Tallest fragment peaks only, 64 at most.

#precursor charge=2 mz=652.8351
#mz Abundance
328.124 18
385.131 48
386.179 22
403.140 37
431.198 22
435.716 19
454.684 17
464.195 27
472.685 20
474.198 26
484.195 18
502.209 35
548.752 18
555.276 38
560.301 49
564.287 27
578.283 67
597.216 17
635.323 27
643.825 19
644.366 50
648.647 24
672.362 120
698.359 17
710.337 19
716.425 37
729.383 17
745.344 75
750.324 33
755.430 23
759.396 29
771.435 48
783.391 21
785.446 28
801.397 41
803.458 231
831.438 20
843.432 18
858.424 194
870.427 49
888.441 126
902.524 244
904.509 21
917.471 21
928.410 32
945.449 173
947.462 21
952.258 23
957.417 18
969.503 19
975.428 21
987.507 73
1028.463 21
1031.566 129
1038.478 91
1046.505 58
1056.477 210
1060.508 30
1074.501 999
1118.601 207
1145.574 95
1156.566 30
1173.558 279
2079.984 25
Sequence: GESEVSRISEVL
Probability: 99%
Competing matches: none found
Modifications: none; Monoisotopic mass: 1303.6620 Da; Mass error: -4.8 ppm; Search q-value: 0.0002; Protein match: Cytoskeleton-associated protein 4 (CKAP4, Q07065); Protein's organism: Homo sapiens
Marked peaks: 716.425 y6, 803.458 y7, 902.524 y8, 1031.566 y9, 1118.601 y10, 403.140 b4, 502.209 b5, 745.344 b7, 858.424 b8, 945.449 b9, 1074.501 b10, 1173.558 b11, 785.446 y7-H2O, 385.131 b4-H2O, 484.195 b5-H2O, 1056.477 b10-H2O, 578.283 b11-H2O(2+), 917.471 a9, 1046.505 a10, 1145.574 a11, 643.825 p-H2O(2+)

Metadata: Taxon: Homo sapiens. Experimental condition: material: pleural effusion cells; clinical group: epithelioid malignant pleural mesothelioma; extract: HLA class I peptides (W6/32 immunoprecipitation). Enzyme: none (no digestion step). MS/MS acquired on Bruker Daltonics timsTOF series.